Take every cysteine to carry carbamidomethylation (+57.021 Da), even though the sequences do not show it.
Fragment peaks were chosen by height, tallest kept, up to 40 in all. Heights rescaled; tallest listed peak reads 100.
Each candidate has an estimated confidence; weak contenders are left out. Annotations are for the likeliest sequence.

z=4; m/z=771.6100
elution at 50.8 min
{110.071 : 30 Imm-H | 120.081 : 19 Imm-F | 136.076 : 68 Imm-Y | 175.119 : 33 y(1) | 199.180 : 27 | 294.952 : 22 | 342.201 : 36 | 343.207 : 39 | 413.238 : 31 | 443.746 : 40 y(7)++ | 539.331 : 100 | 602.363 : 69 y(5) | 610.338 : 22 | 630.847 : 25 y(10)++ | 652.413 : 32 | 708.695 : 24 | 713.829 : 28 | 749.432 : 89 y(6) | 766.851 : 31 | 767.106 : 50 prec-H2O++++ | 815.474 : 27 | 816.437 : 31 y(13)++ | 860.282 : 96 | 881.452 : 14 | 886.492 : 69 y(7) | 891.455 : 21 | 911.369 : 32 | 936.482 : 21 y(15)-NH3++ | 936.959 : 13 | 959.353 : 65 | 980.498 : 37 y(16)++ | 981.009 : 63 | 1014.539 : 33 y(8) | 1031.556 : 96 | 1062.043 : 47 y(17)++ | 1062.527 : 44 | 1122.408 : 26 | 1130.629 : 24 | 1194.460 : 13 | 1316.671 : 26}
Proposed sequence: MNGDQNSDVYAQEKQDFVQHFSQIVR - 90%
Modified residues: none | Formula: C132H199N39O45S | Monoisotopic mass: 3082.4203 Da | Mass error: -3.0 ppm | Intensity explained: 41% | Species: Homo sapiens

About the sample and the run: Species: Homo sapiens. Protease used: trypsin. Fragmentation by HCD.